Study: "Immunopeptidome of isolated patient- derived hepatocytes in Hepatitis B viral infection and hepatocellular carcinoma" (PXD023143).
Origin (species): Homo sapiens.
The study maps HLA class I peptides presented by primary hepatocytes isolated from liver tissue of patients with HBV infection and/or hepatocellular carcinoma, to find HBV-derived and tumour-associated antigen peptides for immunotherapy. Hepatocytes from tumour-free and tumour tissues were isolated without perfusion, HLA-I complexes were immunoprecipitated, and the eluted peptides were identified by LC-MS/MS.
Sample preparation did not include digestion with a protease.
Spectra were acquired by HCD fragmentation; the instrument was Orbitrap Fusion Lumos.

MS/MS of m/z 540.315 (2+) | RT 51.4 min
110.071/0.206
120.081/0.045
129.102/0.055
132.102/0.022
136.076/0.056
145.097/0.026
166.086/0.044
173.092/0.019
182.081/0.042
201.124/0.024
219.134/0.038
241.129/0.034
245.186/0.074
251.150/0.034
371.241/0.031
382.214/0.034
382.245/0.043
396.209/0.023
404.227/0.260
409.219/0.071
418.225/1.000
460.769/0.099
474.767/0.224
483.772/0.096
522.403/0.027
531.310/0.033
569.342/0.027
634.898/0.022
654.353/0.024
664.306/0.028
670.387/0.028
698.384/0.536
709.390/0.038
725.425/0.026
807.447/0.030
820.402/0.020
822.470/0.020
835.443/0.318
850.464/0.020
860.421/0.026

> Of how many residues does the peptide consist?
It contains 9 residues.

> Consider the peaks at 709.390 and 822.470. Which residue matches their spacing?
Measured gap 113.080 versus residue mass 113.084: a match to leucine or isoleucine (L/I).

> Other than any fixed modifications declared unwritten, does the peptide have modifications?
No modifications to list.

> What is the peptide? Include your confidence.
{"TRIPTEHLL": 0.99}

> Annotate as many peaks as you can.
132.102	y1
245.186	y2
382.245	y3
709.390	y6
822.470	y7
371.241	b3
569.342	b5
698.384	b6
835.443	b7
418.225	b7++
474.767	b8++
241.129	b2-NH3
409.219	b7-H2O++
670.387	a6
807.447	a7
531.310	parent-H2O++
251.150	int. HL
110.071	imm. H

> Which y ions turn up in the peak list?
y1, y2, y3, y6 and y7.

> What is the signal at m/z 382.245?
You are looking at y3 at m/z 382.245, which corresponds to the last 3 residues (HLL), charge 1+.

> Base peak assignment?
m/z 418.225: b7++, the first 7 residues (TRIPTEH), charge 2+.